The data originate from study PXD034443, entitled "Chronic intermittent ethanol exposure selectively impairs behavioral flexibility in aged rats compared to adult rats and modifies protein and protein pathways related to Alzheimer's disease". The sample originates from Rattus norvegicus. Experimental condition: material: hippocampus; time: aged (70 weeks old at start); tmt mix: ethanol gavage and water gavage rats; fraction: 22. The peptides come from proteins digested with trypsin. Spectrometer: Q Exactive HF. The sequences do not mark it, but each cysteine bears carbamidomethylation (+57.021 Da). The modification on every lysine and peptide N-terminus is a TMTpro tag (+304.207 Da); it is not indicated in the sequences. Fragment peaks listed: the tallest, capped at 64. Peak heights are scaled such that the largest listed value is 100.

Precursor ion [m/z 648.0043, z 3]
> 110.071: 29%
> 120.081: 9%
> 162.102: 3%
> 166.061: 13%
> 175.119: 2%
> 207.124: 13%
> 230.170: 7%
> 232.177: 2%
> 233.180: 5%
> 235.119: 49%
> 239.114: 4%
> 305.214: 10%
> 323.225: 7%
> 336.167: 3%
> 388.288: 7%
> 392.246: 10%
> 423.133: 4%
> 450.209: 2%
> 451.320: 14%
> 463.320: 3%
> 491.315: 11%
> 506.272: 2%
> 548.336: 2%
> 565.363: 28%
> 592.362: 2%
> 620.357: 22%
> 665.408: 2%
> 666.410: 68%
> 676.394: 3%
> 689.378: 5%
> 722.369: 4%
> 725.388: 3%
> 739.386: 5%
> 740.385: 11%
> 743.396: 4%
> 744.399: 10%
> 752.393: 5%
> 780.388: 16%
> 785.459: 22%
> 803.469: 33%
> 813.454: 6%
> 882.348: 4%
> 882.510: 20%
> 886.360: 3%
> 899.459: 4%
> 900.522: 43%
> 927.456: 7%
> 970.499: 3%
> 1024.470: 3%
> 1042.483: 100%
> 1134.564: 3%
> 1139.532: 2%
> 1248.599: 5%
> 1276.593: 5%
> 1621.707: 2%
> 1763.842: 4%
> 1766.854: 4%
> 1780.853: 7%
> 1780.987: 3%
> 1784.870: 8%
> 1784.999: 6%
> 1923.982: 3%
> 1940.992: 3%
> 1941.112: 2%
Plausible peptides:
- SVECFDPHTNK 0.99
Precursor mass error: -0.0 ppm
Intensity explained: 78%
Backbone bonds with an ion: 10 of 10
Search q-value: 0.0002
Source protein: Kelch-like family member 5 (Klhl5, Q1EG90)
Organism: Rattus norvegicus
Ion assignments:
mz,ion
451.320,y(1)
565.363,y(2)
666.410,y(3)
803.469,y(4)
900.522,y(5)
392.246,b(1)
491.315,b(2)
620.357,b(3)
780.388,b(4)
927.456,b(5)
1042.483,b(6)
1139.532,b(7)
1276.593,b(8)
548.336,y(2)-NH3
785.459,y(4)-H2O
882.510,y(5)-H2O
1024.470,b(6)-H2O
463.320,a(2)
592.362,a(3)
752.393,a(4)
899.459,a(5)
1248.599,a(8)
207.124,internal-PH-CO
235.119,internal-PH
239.114,internal-HT
336.167,internal-PHT
423.133,internal-CFD
450.209,internal-PHTN
110.071,imm. H
120.081,imm. F
305.214,tag ion